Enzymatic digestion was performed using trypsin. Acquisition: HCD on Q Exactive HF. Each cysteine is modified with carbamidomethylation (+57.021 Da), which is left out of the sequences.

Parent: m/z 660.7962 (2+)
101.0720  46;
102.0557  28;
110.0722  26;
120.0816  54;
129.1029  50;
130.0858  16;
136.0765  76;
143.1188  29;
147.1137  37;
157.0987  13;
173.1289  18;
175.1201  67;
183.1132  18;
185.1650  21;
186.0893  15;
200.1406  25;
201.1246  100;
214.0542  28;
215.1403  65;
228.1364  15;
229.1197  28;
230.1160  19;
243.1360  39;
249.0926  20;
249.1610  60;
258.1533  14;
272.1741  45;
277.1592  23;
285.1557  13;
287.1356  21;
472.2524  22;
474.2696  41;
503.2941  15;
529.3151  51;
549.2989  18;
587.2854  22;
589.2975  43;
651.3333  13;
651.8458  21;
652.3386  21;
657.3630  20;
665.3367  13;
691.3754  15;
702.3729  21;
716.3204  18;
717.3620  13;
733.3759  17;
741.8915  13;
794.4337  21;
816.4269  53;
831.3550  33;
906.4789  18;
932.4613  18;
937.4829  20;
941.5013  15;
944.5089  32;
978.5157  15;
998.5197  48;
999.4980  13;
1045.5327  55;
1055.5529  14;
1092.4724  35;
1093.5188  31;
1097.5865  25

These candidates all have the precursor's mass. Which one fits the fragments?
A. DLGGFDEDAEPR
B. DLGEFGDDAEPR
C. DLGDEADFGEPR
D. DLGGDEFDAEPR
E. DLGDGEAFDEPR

The answer is A, DLGGFDEDAEPR. How many b and y ions match? 8 for A, 6 for B, 4 for C, 6 for D and 4 for E.

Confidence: 99%
Marked peaks: y1 = 175.12 | y2 = 272.17 | y4 = 472.25 | y5 = 587.29 | y6 = 716.32 | y7 = 831.36 | y10 = 1092.47 | b2 = 229.12 | a2 = 201.12 | internal-LGG = 228.14 | immonium E = 102.06 | immonium F = 120.08
Probable co-eluting peptide: LEEETGQVVGFHQPGSIR [z=3] - b2 = 243.14 | y5 = 529.32 | y7 = 794.43 | y8 = 941.50 | y9 = 998.52 | y10 = 1097.59